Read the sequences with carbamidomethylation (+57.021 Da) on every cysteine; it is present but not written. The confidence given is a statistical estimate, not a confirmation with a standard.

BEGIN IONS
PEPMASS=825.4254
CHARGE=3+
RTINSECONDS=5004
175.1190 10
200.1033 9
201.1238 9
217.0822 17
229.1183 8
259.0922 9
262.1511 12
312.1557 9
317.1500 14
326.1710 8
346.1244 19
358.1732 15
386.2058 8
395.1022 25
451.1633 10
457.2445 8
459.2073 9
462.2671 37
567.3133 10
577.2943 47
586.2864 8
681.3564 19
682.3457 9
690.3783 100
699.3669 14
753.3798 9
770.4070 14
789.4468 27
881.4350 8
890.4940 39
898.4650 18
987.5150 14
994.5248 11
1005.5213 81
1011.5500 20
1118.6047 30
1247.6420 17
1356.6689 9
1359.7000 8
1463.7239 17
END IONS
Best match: ETLQNLAQISEEIDTVLDSISR
Probability: 0.99
Runners-up: none found
Modifications: none
Formula: C104H176N28O41
Calculated mass: 2473.2548 Da
Precursor error: -0.2 ppm
Matched intensity: 86%
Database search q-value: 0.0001
Measured neutral mass: 2473.254 Da
Peak identities: 175.1190: y1, 200.1033: int AQ, 201.1238: int IS, 217.0822: int SE, 229.1183: int ID, 259.0922: int EE, 262.1511: y2, 326.1710: b3-H2O, 346.1244: int SEE, 459.2073: int ISEE, 462.2671: y4, 577.2943: y5, 586.2864: b5, 681.3564: b6-H2O, 682.3457: b6-NH3, 690.3783: y6, 699.3669: b6, 753.3798: b7-NH3, 770.4070: b7, 789.4468: y7, 881.4350: b8-NH3, 890.4940: y8, 898.4650: b8, 987.5150: y9-H2O, 994.5248: b9-NH3, 1005.5213: y9, 1011.5500: b9, 1118.6047: y10, 1247.6420: y11, 1356.6689: b12, 1463.7239: y13

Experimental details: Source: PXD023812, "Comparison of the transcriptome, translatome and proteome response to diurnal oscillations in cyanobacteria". Sample: Synechocystis sp. PCC 6803 substr. GT-I. Conditions of this sample: strain: PCC 6803 substrain GT-I; material: cells; medium: BG-11; setting: turbidostat photobioreactor, artificial day-night light regime, 7% CO2. Proteins were subjected to digestion with trypsin. Acquisition details: instrument Q Exactive HF, fragmentation HCD.